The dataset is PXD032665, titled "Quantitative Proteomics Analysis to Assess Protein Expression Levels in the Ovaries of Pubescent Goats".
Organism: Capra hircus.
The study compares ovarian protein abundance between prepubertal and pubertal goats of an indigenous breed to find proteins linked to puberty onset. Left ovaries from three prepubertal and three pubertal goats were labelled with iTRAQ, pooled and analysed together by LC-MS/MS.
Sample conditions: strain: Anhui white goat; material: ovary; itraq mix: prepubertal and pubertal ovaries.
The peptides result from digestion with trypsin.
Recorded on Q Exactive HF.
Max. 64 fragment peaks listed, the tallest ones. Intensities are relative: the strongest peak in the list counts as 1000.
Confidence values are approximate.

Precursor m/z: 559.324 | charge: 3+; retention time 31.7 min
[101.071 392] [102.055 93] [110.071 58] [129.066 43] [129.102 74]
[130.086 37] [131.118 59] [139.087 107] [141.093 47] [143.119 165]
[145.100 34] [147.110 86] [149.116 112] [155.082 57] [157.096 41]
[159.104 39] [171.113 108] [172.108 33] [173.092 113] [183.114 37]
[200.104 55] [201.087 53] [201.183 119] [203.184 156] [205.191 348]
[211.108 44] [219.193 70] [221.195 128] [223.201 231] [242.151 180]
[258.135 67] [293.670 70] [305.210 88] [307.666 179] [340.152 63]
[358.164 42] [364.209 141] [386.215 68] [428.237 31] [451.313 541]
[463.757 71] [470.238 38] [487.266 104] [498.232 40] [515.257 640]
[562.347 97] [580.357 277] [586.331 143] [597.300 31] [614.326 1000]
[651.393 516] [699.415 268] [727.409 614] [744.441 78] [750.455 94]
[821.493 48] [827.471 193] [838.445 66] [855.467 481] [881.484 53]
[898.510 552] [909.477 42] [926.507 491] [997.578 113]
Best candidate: RTQEVLQAVAEK[iTRAQ8plex] (99%)
Mods: an iTRAQ 8-plex tag on K12
Intensity explained: 77%
Backbone bonds with an ion: 9 of 11
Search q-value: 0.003
Measured neutral mass: 1674.950 Da
Order taken from the database: R1-Q3
Explained peaks: Imm-Q 101.071, Imm-E 102.055, AV-CO internal 143.119, AV internal 171.113, QA-CO internal 172.108, AE-CO internal 173.092, QA internal 200.104, AE internal 201.087, LQ internal 242.151, b4²⁺ 258.135, whole tag 305.210, b5²⁺ 307.666, b6²⁺ 364.209, b3 386.215, b7²⁺ 428.237, y1 451.313, b8²⁺ 463.757, a4 487.266, b4-NH3 498.232, b4 515.257, y2-H2O 562.347, y2 580.357, a5 586.331, b5-NH3 597.300, b5 614.326, y3 651.393, a6 699.415, b6 727.409, y4 750.455, y5 821.493, a7 827.471, b7-NH3 838.445, b7 855.467, a8 898.510, b8-NH3 909.477, b8 926.507